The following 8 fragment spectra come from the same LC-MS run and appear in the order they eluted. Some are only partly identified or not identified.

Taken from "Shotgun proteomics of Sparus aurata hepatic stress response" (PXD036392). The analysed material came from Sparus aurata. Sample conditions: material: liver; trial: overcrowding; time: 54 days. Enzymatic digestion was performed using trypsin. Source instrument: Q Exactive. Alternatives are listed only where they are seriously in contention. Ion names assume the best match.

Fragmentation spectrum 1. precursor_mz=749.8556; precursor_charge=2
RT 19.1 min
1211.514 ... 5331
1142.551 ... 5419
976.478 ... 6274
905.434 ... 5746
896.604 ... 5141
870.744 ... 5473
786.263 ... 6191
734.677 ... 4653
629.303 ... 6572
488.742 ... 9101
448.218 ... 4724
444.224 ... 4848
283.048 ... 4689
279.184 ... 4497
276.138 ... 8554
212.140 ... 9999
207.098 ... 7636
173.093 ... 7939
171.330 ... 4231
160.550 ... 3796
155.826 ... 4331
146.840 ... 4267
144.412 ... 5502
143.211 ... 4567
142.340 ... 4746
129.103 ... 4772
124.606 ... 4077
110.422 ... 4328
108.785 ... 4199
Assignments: none made
Sequence: none found

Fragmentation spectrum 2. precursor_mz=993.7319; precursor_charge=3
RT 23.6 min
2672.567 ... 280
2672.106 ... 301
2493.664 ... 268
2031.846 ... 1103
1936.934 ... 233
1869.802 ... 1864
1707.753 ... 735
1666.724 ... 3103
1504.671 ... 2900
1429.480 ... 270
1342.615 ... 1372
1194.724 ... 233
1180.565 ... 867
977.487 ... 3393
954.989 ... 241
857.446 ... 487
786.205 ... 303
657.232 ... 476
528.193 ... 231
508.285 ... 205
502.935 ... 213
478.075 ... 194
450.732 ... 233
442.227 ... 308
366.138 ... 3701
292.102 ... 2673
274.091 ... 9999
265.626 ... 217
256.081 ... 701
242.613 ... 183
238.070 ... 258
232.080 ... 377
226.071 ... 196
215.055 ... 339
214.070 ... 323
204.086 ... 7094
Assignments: none made
Sequence: no confident match

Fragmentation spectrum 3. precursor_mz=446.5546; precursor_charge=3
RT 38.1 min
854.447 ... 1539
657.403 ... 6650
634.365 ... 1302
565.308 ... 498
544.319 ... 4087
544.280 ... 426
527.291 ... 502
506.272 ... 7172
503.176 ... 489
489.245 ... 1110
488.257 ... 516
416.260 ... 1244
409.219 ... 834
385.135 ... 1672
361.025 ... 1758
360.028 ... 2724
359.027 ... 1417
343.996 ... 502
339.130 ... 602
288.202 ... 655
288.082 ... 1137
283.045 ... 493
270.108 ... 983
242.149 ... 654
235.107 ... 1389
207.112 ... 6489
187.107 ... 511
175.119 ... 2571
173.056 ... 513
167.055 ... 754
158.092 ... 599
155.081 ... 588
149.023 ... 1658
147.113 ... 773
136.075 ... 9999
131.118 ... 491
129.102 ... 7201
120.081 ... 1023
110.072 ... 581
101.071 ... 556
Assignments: none made
Sequence: unidentified

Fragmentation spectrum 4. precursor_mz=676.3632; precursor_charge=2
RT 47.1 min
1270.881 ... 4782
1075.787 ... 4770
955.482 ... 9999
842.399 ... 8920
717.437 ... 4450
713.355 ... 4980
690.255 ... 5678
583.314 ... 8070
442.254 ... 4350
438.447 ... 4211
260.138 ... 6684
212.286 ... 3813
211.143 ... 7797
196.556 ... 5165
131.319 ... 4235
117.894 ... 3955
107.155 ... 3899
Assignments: y6 = 713.355, y7 = 842.399, y8 = 955.482, y10 2+ = 583.314
Sequence: VSPLIEQVSDHK [highly likely, 90%]
Molecular formula: C59H98N16O20
Protein's organism: Sparus aurata

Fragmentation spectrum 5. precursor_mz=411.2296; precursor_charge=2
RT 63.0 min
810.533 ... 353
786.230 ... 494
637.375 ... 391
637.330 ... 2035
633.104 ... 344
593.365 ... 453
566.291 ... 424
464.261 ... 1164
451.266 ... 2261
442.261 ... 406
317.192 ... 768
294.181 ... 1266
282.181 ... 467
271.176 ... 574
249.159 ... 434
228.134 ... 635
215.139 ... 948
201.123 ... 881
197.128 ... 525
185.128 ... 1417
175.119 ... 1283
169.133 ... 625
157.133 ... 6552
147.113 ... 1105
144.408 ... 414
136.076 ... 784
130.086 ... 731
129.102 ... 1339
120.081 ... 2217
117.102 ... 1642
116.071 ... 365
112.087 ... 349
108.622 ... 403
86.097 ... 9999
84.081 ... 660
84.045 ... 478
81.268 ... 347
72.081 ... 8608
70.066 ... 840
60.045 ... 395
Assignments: y1 = 175.119, y3 = 451.266, y4 = 566.291, y5 = 637.330, b2 = 185.128, y2-NH3 = 271.176, a2 = 157.133, immonium L/I = 86.097, immonium R-NH3 = 112.087, immonium Y = 136.076
Sequence: AIADYLR [more likely than not, 70%]

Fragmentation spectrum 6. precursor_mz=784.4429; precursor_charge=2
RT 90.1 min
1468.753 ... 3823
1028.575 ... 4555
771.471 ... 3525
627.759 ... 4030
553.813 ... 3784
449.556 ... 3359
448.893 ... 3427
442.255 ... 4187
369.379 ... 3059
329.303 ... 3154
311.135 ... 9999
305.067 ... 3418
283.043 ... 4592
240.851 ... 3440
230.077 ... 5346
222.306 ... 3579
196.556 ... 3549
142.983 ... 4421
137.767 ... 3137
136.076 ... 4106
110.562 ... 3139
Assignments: y7 = 771.471, y9 = 1028.575, y8-NH3 2+ = 442.255, b3-NH3 = 311.135
Sequence: QQALVQEQLAQLAK [about even, 50%]

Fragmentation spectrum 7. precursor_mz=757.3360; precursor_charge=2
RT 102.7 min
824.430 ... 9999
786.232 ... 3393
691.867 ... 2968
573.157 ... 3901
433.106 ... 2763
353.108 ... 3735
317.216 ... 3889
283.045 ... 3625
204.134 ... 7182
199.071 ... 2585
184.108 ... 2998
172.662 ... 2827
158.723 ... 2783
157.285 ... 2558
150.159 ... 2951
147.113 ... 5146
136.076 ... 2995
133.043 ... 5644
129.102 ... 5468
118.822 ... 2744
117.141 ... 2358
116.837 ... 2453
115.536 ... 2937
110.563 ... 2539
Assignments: none made
Sequence: no confident match

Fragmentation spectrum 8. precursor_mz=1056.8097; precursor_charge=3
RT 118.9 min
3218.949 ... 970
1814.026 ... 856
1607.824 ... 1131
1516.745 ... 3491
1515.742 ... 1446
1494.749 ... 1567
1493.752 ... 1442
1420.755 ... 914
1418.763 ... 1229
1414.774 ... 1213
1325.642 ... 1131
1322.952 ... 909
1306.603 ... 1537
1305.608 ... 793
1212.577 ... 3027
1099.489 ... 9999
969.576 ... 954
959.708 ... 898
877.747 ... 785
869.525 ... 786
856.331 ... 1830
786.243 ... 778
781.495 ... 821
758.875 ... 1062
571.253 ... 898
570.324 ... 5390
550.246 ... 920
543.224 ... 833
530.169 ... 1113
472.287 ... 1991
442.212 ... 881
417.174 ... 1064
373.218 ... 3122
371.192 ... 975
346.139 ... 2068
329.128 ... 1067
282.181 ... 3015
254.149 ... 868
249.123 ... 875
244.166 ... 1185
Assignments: none made
Sequence: no peptide assigned
Part of the spectrum fits: ENM[Oxidation]IGMSFTNTSPLVVPTR/2 at m/z 1055.52, with y3 = 373.218, y4 = 472.287, y7 = 781.495, y9 = 969.576, y13 = 1418.763